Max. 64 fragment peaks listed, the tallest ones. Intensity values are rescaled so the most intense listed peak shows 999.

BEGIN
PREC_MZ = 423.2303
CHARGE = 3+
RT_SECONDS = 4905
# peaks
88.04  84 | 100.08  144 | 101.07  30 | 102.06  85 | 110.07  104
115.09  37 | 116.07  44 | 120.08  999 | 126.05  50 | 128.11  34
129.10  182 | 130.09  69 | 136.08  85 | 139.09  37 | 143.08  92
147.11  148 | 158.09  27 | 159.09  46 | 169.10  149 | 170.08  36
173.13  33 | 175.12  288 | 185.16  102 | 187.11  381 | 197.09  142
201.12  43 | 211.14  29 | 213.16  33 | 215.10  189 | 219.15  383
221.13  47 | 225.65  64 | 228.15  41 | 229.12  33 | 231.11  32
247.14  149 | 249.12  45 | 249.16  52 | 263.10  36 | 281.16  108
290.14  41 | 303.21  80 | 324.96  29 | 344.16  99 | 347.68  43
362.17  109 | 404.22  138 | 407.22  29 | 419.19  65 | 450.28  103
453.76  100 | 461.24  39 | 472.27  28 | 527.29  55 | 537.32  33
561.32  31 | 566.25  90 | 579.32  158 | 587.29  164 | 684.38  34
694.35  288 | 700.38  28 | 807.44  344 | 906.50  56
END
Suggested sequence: [+26.0157]-STFVLDEFKR (high)
PTMs: an acetaldehyde adduct on the N-terminus
Theoretical neutral mass: 1266.6608 Da
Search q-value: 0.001
Protein's organism: Homo sapiens
Residues the ladder does not order: S1-T2
Peak labels: Imm-D at 88.04, Imm-E at 102.06, Imm-F at 120.08, y1-NH3 at 158.09, y1 at 175.12, int VL-CO at 185.16, a2 at 187.11, b2-H2O at 197.09, int LD-CO at 201.12, int VL at 213.16, b2 at 215.10, int FV-CO at 219.15, int TF-CO at 221.13, y3++ at 225.65, int LD at 229.12, int TF-H2O at 231.11, int FV at 247.14, int TF at 249.12, y4-H2O++ at 281.16, y2 at 303.21, b3-H2O at 344.16, y5++ at 347.68, b3 at 362.17, y6++ at 404.22, y3 at 450.28, y7++ at 453.76, b4 at 461.24, y8++ at 527.29, y4-H2O at 561.32, y4 at 579.32, y5 at 694.35, y6 at 807.44, y7 at 906.50

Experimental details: Source organism: Homo sapiens. Proteins were subjected to digestion with trypsin. Instrument: Q Exactive Plus; fragmentation: HCD.